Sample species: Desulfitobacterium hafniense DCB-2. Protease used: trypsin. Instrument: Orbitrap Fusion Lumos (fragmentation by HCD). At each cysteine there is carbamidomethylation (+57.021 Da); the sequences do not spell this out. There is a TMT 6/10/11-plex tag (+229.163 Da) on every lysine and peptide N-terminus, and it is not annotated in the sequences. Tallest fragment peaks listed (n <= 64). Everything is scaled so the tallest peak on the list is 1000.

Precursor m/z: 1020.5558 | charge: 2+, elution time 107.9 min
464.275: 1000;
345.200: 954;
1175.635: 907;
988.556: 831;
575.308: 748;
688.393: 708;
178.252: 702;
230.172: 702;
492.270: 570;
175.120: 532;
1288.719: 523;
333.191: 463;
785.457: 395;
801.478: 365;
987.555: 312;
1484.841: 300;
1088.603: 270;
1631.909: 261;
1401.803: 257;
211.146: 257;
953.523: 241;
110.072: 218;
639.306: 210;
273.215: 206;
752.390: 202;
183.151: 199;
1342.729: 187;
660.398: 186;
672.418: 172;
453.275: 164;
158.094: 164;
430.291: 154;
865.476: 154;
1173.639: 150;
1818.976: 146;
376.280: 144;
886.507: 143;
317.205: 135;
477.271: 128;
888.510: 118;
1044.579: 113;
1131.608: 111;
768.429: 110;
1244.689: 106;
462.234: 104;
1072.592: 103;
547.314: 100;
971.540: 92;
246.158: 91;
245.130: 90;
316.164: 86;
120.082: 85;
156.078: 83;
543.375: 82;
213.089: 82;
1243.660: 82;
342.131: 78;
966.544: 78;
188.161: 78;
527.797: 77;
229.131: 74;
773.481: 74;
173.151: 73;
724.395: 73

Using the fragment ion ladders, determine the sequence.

The uncharged mass of the precursor at m/z 1020.5558 (2+) is 2039.097 Da.

y ions: C-terminus first, starting mass water plus a proton (19.018):
y1 175.120: +156.102 = R
y2 246.158: +71.038 = A
y3 333.191: +87.033 = S
y4 462.234: +129.043 = E
y? 785.457: +323.223 = an unassigned stretch
y? 886.507: +101.050 = T
y? 987.555: +101.048 = T
y? 1088.603: +101.048 = T
y? 1175.635: +87.032 = S
y? 1288.719: +113.084 = L/I
y? 1401.803: +113.084 = L/I
From the last y ion to the whole peptide (MH+): 638.30 = an unassigned stretch

b fragments, read from the N-terminus, starting with one proton (1.007):
b1 345.200: +344.193 = D with the terminal +229.16
b2 492.270: +147.070 = F
b3 639.306: +147.036 = M(+15.99)
b4 752.390: +113.084 = L/I
b5 865.476: +113.086 = L/I

Putting the steps together: DFM(ox)LLSTTT[323.223 Da]ESAR. This is not a full sequence. Each L may be isoleucine.

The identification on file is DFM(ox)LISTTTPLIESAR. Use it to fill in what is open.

323.223: PLI, 323.221 by calculation
Peptide mass: 2039.081 Da (calculated).

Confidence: near certain, 99%
Fragment annotation:
| m/z | ion |
|---|---|
| 120.082 | F immonium |
| 158.094 | y1-NH3 |
| 175.120 | y1 |
| 183.151 | int. PL-CO |
| 211.146 | int. PL |
| 229.131 | y2-NH3 |
| 230.172 | whole tag |
| 246.158 | y2 |
| 316.164 | y3-NH3 |
| 317.205 | a1 |
| 333.191 | y3 |
| 345.200 | b1 |
| 453.275 | int. PLIE |
| 462.234 | y4 |
| 464.275 | a2 |
| 492.270 | b2 |
| 575.308 | b3-CH4SO |
| 639.306 | b3 |
| 688.393 | b4-CH4SO |
| 724.395 | a4 |
| 752.390 | b4 |
| 768.429 | y7-NH3 |
| 785.457 | y7 |
| 801.478 | b5-CH4SO |
| 865.476 | b5 |
| 886.507 | y8 |
| 888.510 | b6-CH4SO |
| 987.555 | y9 |
| 988.556 | precursor-CH4SO²⁺ |
| 1088.603 | y10 |
| 1175.635 | y11 |
| 1288.719 | y12 |
| 1401.803 | y13 |
| 1484.841 | y14-CH4SO |
| 1631.909 | y15-CH4SO |